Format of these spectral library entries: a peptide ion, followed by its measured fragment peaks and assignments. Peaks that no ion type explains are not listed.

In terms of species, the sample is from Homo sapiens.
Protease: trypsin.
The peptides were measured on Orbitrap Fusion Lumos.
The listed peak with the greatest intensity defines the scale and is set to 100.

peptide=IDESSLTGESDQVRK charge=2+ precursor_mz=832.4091
147.1122	10	y1+
201.1221	29	a2+
229.1171	28	b2+
245.0750	16	int(DE)
303.2138	8	y2+
314.0969	7	int(DES-H2O)
332.1086	6	int(DES)
343.1598	22	int(DQV)
358.1591	15	b3+
510.2596	7	y9++
514.2147	19	b5-H2O+
530.3398	21	y4+
532.2256	5	b5+
566.7982	5	y10++
610.3161	6	y11++
653.8300	9	y12++
709.3480	8	y13-H2O++
718.3517	12	y13++
732.3959	25	y6+
775.8621	8	y14++
823.4064	8	p-H2O++
861.4359	12	y7+
918.4595	76	y8+
1001.5003	6	y9-H2O+
1002.4890	6	y9-NH3+
1019.5063	100	y9+
1132.5931	31	y10+
1219.6210	31	y11+
1306.6482	20	y12+
1435.6940	8	y13+
Certainty: 0.99

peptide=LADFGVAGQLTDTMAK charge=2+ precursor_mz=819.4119
147.1115	10	y1+
185.1281	17	b2+
201.1234	16	y2-NH3+
300.1560	55	b3+
320.1236	24	int(DFG)
325.1880	25	int(QLT-H2O)
343.1971	36	int(QLT)
450.2378	15	y4+
666.3138	13	y6+
779.3996	17	y7+
964.4717	61	y9+
1035.5126	100	y10+
1134.5627	21	y11+
1191.5986	43	y12+
Certainty: 0.99